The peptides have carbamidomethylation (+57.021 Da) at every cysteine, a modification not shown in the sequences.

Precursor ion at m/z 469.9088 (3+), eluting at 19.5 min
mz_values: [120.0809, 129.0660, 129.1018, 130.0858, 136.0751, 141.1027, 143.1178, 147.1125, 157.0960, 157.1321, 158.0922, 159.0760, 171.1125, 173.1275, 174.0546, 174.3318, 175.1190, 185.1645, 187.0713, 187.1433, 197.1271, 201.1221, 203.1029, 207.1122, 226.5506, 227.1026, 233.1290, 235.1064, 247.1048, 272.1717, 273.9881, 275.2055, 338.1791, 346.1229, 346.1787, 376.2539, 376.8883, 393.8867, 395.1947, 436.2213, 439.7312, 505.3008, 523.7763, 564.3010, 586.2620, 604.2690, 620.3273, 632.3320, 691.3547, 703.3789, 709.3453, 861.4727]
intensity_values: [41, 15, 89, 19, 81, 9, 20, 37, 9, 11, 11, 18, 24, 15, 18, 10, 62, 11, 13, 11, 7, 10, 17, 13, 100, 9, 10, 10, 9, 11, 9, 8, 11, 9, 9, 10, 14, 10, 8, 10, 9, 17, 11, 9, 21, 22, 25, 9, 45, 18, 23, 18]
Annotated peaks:
* 129.1018 = y1-18
* 130.0858 = y1-17
* 136.0751 = imm(Y)
* 147.1125 = y1
* 171.1125 = a2
* 275.2055 = y2
* 346.1229 = internal DET
* 346.1787 = y6(2+)
* 376.2539 = y3
* 436.2213 = y12(3+)
* 505.3008 = y4
* 523.7763 = y10(2+)
* 586.2620 = b6-18
* 604.2690 = b6
* 620.3273 = y5
* 691.3547 = y6
* 861.4727 = y8
Proposed sequence: TPYGQGLADETKK (confident)
Modified residues: none; Monoisotopic mass: 1406.7042 Da; Mass error: +0.3 ppm; Share of listed intensity explained: 43%; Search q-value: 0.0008; Order taken from the database: P2-Y3, G4-Q5

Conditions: The sample was digested using trypsin. What were the spectra measured on? Orbitrap Exploris 480.